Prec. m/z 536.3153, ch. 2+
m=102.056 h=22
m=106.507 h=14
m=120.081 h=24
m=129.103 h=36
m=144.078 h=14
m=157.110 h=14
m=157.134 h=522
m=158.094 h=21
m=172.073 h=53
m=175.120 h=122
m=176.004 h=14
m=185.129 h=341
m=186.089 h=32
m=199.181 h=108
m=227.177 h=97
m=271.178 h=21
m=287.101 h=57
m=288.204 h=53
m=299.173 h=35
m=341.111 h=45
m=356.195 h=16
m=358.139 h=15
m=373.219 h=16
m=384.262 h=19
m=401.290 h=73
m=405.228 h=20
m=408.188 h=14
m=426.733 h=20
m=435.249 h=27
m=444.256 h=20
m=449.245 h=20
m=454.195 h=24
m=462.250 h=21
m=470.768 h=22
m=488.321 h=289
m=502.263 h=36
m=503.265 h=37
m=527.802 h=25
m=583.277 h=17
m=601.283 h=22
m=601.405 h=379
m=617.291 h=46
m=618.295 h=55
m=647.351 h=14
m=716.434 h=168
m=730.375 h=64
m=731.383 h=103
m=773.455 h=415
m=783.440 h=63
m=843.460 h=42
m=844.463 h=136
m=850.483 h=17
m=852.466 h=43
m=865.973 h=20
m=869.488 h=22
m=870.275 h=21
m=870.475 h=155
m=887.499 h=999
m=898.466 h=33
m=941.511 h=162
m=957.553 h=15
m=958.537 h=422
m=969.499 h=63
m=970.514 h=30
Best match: LANGDLSLLR
Match confidence: very high, 99%
Modified residues: none
Mass error: +7.1 ppm
Share of listed intensity explained: 77%
Protein: Na+/solute symporter (DEACI_0804, A0A8S0Y034)
Protein positions: 297-306
Taxon: Acididesulfobacillus acetoxydans
Precursor neutral mass: 1070.616 Da
Residues the ladder does not order: none
Peak labels: internal NG-CO (144.078) | y1-H2O (157.110) | a2 (157.134) | y1-NH3 (158.094) | internal NG (172.073) | y1 (175.120) | b2 (185.129) | internal AN (186.089) | a3 (271.178) | internal NGD (287.101) | y2 (288.204) | b3 (299.173) | b4 (356.195) | internal ANGD (358.139) | y3-NH3 (384.262) | y3 (401.290) | y8-H2O++ (435.249) | y8++ (444.256) | b5-NH3 (454.195) | y9-H2O++ (470.768) | y4 (488.321) | prec-NH3++ (527.802) | y5 (601.405) | y6 (716.434) | y7 (773.455) | y8-H2O (869.488) | y8-NH3 (870.475) | y8 (887.499) | y9-NH3 (941.511) | y9 (958.537)
Likely interfering peptide: LLILDEPTR/2 at m/z 535.32, with b2 (227.177) | y3 (373.219) | y4 (502.263) | y5 (617.291) | y6 (730.375) | y7 (843.460)

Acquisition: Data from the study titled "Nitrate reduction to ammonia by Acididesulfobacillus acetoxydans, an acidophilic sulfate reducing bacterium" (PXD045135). The sample originates from Acididesulfobacillus acetoxydans. Conditions of this sample: strain: DSM 29876; material: cells; medium: anoxic basal medium with glycerol and yeast extract; time: mid-exponential phase; treatment: nitrate as electron acceptor (20 mM nitrate). The protease here was trypsin. The spectra come from Orbitrap Exploris 480, and fragmentation was by HCD.